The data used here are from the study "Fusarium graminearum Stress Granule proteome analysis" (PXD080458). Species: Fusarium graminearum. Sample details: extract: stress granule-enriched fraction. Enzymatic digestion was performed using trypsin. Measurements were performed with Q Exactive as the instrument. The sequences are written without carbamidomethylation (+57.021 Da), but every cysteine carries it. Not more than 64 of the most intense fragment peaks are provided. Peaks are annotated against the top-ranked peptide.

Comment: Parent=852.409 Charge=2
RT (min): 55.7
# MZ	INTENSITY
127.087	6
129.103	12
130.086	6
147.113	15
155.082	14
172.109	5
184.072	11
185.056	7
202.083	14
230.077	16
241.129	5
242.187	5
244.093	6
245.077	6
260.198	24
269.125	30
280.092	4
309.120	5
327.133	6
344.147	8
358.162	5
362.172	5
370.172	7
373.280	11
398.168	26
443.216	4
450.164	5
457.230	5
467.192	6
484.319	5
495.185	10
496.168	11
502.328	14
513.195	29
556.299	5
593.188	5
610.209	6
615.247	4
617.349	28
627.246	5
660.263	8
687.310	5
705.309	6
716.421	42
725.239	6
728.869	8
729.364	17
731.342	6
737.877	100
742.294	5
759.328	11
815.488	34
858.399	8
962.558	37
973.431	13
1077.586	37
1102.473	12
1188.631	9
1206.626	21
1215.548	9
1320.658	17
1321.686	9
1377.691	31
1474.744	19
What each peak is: 147.113 [y1]; 260.198 [y2]; 373.280 [y3]; 502.328 [y4]; 617.349 [y5]; 716.421 [y6]; 815.488 [y7]; 962.558 [y8]; 1077.586 [y9]; 1206.626 [y10]; 1377.691 [y12]; 1474.744 [y13]; 737.877 [y13(2+)]; 230.077 [b2]; 327.133 [b3]; 129.103 [y1-H2O]; 130.086 [y1-NH3]; 242.187 [y2-H2O]; 484.319 [y4-H2O]; 728.869 [y13-H2O(2+)]; 729.364 [y13-NH3(2+)]; 309.120 [b3-H2O]; 610.209 [b6-NH3]; 725.239 [b7-NH3]; 202.083 [a2]; 127.087 [int(PG-CO)]; 155.082 [int(PG)]; 244.093 [int(NE)]; 245.077 [int(ED)]; 269.125 [int(PGN)]; 344.147 [int(VDE)]; 358.162 [int(DEI)]; 362.172 [int(DFV)]; 398.168 [int(PGNE)]; 443.216 [int(VVDE)]; 457.230 [int(VDEI)]; 513.195 [int(PGNED)]; 660.263 [int(PGNEDF)]
Peptide call: NDPGNEDFVVDEILK 0.99
Modifications: none | Chemical formula: C74H114N18O28 | Theoretical neutral mass: 1702.8050 Da | Share of listed intensity explained: 77% | Backbone bonds with an ion: 12 of 14 | Protein match: Pyruvate decarboxylase (FUG_LOCUS350162, A0A2H3FU73) | Species: Gibberella zeae | Stretches of unproven order: N1-D2, G4-N5